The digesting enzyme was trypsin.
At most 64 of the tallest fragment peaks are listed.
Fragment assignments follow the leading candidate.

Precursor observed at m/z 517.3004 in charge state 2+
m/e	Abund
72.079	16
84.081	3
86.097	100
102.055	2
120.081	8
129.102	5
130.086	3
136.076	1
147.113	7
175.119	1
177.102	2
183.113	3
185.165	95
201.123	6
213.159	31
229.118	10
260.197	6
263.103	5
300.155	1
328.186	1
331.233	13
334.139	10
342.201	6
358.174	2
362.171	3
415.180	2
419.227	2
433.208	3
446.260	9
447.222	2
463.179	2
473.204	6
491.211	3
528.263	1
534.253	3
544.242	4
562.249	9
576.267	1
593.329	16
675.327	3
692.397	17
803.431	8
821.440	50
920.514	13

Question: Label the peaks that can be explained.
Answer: {"86.097": "imm(L/I)", "185.165": "a2", "821.440": "y7", "213.159": "b2", "692.397": "y6", "593.329": "y5", "72.079": "imm(V)", "920.514": "y8", "331.233": "y3", "229.118": "internal VE", "334.139": "internal FDA", "446.260": "y4", "120.081": "imm(F)", "803.431": "y7-H2O", "147.113": "y1", "260.197": "y2", "201.123": "internal VE-CO", "342.201": "b3", "129.102": "y1-H2O", "263.103": "internal FD", "362.171": "internal VFD", "491.211": "internal EVFD", "130.086": "y1-NH3", "84.081": "imm(K-NH3)", "433.208": "internal VFDA", "447.222": "internal FDAL", "102.055": "imm(E)", "328.186": "internal VEV", "300.155": "internal DAL"}

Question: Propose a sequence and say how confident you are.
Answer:
#1 IVEVFDALK - very strong

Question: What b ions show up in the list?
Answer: b2 and b3.

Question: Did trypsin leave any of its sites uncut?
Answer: No site was missed.